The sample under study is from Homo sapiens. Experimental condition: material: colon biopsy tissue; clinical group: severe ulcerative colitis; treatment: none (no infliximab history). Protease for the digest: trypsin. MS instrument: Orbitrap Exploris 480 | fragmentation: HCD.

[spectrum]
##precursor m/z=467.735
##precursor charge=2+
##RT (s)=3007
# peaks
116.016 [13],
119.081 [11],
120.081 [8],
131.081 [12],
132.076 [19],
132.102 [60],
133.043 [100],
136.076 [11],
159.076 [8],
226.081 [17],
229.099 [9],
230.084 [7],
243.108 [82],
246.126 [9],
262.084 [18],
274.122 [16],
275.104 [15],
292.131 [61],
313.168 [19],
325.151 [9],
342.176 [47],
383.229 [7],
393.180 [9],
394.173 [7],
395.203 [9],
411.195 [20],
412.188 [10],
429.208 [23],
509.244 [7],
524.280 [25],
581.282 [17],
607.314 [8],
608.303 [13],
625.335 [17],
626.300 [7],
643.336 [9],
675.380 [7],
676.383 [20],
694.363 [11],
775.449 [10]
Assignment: NQVSLTC[Carbamidomethyl]L
Assignment confidence: near certain, 99%
Alternatives: -
Mods: carbamidomethylation on C7; Formula: C38H67N11O14S; Explained intensity: 63%; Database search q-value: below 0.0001; Precursor neutral mass: 933.455 Da
Marked peaks: 132.102 y(1); 292.131 y(2); 393.180 y(3); 243.108 b(2); 342.176 b(3); 429.208 b(4); 643.336 b(6); 274.122 y(2)-H2O; 226.081 b(2)-NH3; 325.151 b(3)-NH3; 411.195 b(4)-H2O; 524.280 b(5)-H2O; 262.084 int TC[Carbamidomethyl]; 133.043 imm(C(cam))